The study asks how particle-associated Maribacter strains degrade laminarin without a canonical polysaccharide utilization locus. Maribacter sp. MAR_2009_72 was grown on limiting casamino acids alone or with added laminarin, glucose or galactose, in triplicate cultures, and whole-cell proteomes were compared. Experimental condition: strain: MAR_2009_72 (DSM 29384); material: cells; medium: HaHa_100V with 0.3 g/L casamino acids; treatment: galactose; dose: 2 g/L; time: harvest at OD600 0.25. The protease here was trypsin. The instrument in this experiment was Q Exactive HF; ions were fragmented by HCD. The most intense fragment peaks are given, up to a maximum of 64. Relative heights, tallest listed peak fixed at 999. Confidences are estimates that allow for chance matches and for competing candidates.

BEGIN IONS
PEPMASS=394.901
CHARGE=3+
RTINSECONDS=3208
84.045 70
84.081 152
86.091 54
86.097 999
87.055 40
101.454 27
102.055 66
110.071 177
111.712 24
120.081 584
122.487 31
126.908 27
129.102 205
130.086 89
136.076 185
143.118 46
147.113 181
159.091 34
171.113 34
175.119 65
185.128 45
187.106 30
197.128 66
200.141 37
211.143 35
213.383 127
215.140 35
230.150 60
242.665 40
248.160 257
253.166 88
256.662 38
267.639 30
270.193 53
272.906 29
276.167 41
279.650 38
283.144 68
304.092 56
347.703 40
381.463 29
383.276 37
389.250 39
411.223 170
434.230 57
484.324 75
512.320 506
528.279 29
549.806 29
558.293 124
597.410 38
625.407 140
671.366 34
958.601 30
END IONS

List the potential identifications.
LRLEIFYTK (almost certain)

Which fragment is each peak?
84.045: imm. E-H2O
84.081: imm. K-NH3
86.097: imm. L/I
102.055: imm. E
120.081: imm. F
129.102: y1-H2O+
130.086: y1-NH3+
136.076: imm. Y
147.113: y1+
230.150: y2-H2O+
248.160: y2+
253.166: b2-NH3+
256.662: b4++
270.193: b2+
279.650: y4++
383.276: b3+
411.223: y3+
484.324: a4+
512.320: b4+
558.293: y4+
597.410: a5+
625.407: b5+

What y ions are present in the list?
y1, y2, y3 and y4.